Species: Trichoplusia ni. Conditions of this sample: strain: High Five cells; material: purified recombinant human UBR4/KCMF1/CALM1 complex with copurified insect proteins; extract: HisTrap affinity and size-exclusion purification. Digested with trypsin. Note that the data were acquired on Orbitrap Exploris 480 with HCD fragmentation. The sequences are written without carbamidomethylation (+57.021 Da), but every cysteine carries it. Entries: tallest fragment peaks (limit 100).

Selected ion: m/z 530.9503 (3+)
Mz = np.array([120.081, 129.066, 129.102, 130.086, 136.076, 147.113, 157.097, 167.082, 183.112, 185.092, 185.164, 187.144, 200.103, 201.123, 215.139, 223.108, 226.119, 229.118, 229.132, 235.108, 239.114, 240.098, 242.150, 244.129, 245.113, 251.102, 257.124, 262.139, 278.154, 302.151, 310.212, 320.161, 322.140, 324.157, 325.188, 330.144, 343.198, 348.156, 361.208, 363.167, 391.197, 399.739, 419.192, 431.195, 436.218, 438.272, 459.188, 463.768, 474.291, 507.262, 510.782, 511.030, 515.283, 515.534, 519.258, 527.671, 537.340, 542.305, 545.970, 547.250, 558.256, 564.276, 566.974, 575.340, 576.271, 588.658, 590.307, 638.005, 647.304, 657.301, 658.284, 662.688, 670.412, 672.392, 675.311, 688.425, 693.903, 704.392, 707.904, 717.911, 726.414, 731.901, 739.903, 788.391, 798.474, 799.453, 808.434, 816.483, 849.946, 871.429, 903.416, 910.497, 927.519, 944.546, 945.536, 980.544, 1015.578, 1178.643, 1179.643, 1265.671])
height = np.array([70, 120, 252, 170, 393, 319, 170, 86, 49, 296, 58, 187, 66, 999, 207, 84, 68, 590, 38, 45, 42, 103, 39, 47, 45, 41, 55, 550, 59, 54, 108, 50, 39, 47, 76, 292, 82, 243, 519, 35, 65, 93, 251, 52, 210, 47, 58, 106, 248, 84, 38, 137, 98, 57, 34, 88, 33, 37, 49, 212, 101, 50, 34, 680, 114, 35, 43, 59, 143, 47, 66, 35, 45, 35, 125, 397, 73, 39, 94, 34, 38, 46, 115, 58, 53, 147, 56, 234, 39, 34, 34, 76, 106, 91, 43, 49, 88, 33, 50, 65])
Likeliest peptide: VEPSYAQQLTIVDK, 99%
Mods: none; Molecular formula: C71H115N17O24; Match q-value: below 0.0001; Species: Trichoplusia ni; Observed mass: 1589.829 Da; Stretches of unproven order: V1-E2
Peak assignments: 147.113 is y1 | 262.139 is y2 | 361.208 is y3 | 474.291 is y4 | 575.340 is y5 | 688.425 is y6 | 816.483 is y7 | 944.546 is y8 | 1015.578 is y9 | 1178.643 is y10 | 1265.671 is y11 | 229.118 is b2 | 576.271 is b5 | 647.304 is b6 | 903.416 is b8 | 129.102 is y1-H2O | 130.086 is y1-NH3 | 244.129 is y2-H2O | 245.113 is y2-NH3 | 343.198 is y3-H2O | 670.412 is y6-H2O | 798.474 is y7-H2O | 799.453 is y7-NH3 | 399.739 is y7-H2O^2 | 927.519 is y8-NH3 | 463.768 is y8-H2O^2 | 558.256 is b5-H2O | 201.123 is a2 | 157.097 is int(PS-CO) | 167.082 is int(PS-H2O) | 185.092 is int(PS) | 187.144 is int(LT-CO) | 200.103 is int(AQ) | 215.139 is int(LT) | 223.108 is int(SY-CO) | 235.108 is int(YA) | 242.150 is int(QL) | 251.102 is int(SY) | 257.124 is int(QQ) | 322.140 is int(SYA) | 330.144 is int(PSY-H2O) | 348.156 is int(PSY) | 363.167 is int(YAQ) | 419.192 is int(PSYA) | 547.250 is int(PSYAQ) | 675.311 is int(PSYAQQ) | 136.076 is imm Y